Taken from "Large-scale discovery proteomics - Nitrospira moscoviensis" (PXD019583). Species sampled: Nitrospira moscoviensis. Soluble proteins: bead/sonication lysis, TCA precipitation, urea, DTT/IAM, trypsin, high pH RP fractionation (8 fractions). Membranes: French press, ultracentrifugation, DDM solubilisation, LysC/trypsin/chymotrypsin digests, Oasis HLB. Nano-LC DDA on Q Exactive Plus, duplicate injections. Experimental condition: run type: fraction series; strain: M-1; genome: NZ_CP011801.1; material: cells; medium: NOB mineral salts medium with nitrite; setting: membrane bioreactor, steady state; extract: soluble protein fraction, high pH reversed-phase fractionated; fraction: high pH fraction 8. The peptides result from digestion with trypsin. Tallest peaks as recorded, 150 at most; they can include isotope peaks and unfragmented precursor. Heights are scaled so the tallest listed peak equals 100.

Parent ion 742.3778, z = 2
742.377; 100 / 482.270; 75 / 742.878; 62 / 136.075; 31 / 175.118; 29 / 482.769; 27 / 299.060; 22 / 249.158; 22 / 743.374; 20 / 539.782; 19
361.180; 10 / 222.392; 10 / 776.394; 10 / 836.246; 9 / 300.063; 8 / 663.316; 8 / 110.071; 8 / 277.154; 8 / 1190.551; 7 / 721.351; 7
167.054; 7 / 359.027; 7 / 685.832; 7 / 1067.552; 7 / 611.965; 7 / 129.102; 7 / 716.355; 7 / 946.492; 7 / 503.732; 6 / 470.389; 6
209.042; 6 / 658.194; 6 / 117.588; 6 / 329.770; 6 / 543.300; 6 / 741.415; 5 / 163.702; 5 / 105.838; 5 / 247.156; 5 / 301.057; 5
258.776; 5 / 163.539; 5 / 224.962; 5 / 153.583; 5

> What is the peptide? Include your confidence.
LYEDGLIYRGER (99%)

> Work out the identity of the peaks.
742.377 → p^2
482.270 → y8^2
742.878 → p^2+i
136.075 → imm(Y)
175.118 → y1
482.769 → y8^2+i
249.158 → a2
743.374 → p^2+2i
539.782 → y9^2
361.180 → y3
776.394 → y6-17
663.316 → y5-17
277.154 → b2
685.832 → y11^2

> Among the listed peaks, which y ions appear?
y1, y3, y8, y9 and y11.

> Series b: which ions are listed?
b2.

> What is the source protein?
Valine--tRNA ligase (valS, A0A0K2GDE5), residues 164 to 175.

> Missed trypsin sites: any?
Cleavage was missed after R9, for a total of 1.